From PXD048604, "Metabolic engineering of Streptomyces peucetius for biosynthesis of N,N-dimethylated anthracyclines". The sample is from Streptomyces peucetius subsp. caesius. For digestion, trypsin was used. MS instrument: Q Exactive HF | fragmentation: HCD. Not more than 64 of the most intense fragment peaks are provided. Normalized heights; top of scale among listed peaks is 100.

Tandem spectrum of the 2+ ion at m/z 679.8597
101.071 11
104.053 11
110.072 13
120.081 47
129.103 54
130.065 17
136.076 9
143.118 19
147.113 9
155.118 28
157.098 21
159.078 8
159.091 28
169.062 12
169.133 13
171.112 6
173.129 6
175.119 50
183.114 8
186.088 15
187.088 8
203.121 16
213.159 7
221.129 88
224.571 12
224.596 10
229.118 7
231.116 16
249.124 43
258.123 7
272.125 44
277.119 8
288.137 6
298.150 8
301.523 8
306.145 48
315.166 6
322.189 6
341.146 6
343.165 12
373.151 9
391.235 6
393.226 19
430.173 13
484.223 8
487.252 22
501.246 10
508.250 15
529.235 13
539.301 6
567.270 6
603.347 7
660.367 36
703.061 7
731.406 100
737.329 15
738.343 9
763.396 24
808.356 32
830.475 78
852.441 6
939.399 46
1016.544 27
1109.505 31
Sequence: GVDAWVAGSIVER (0.99)
Molecular formula: C60H95N17O19
Share of listed intensity explained: 34%
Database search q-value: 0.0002
Observed mass: 1357.705 Da
Order not fixed by the main ion series: G1-V2, S9-E12
Ion assignments:
129.103: a2
157.098: b2
159.091: W immonium
175.119: y1
272.125: b3
315.166: a4
343.165: b4
373.151: DAW internal
603.347: y5
660.367: y6
731.406: y7
830.475: y8
Probably mixed in: TFGIMANDDAFR, 2+, precursor 679.32. Ions: b2 249.124, b3 306.145, y2 322.189, y3 393.226, y4 508.250, y7 808.356, y8 939.399, y10 1109.505